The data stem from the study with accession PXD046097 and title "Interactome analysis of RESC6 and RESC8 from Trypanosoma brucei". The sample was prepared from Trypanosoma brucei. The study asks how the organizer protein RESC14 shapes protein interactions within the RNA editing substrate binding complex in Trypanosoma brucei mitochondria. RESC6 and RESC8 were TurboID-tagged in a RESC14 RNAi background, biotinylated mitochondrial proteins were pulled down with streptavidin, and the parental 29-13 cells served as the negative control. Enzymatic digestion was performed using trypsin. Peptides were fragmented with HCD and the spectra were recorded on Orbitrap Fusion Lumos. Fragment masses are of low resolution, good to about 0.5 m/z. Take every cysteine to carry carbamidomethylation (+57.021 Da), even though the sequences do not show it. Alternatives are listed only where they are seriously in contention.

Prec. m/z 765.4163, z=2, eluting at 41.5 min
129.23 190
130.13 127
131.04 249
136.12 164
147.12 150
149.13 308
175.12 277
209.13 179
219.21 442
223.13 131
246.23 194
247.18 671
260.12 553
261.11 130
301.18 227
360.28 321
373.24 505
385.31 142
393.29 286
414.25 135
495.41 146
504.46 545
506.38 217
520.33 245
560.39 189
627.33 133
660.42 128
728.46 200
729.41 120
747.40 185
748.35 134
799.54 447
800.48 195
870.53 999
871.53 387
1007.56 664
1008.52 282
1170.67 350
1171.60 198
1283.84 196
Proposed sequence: FVLYHAATNQPLR
Chance of being right: 99%
Also possible: none in contention
Elemental formula: C71H108N20O18 | Bond coverage: 9 of 12 | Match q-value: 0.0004 | Observed mass: 1528.818 Da
Peak annotations:
mz,ion
136.12,imm Y
175.12,y_1
219.21,a_2
247.18,b_2
360.28,b_3
385.31,y_3
504.46,y_9++
627.33,y_5
660.42,b_5
728.46,y_6
729.41,y_6 isotope
799.54,y_7
800.48,y_7 isotope
870.53,y_8
871.53,y_8 isotope
1007.56,y_9
1008.52,y_9 isotope
1170.67,y_10
1171.60,y_10 isotope
1283.84,y_11